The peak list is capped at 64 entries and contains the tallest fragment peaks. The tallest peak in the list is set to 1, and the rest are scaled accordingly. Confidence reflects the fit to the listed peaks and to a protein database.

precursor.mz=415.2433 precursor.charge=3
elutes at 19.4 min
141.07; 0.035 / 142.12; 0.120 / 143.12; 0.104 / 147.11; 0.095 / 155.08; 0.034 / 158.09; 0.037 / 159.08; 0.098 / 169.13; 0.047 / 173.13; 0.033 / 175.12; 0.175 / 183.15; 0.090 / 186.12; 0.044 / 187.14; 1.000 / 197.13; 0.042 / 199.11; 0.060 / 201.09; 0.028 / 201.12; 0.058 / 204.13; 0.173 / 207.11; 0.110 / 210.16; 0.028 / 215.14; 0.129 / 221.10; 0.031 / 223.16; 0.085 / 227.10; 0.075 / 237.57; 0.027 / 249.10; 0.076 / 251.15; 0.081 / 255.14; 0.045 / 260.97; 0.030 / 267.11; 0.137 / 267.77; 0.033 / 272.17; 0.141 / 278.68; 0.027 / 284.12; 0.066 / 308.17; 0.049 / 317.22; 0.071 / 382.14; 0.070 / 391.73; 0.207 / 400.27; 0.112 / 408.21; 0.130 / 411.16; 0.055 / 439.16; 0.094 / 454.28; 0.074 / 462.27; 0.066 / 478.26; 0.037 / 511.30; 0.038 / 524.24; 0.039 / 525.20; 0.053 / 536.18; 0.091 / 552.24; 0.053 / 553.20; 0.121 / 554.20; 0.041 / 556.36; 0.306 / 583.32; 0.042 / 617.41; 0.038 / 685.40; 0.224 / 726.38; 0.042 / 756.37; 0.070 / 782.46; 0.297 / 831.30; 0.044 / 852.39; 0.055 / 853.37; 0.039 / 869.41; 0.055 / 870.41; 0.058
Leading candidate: KVAYPEGVKPR
Conf.: near certain
Also possible: none in contention
Monoisotopic mass: 1242.7085 Da; Mass error: -0.3 ppm; Cleavages seen: 6 of 10; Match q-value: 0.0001; Protein: Mannose-1-phosphate guanyltransferase (MMYC01_202006, A0A175W5S9); Observed mass: 1242.708 Da; Order not shown by the fragments: K1-Y4, G7-V8
Labelled peaks: y1-NH3 = 158.09; y1 = 175.12; b2-H2O = 210.16; y2-NH3 = 255.14; y2 = 272.17; y5++ = 278.68; internal-PEG = 284.12; y7++ = 391.73; y3 = 400.27; b4 = 462.27; b9-NH3++ = 478.26; y5 = 556.36; y6 = 685.40; y7 = 782.46

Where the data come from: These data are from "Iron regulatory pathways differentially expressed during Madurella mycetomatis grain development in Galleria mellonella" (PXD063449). organism=Madurella mycetomatis. Protein digestion was performed with trypsin. Instrument: Q Exactive, HCD.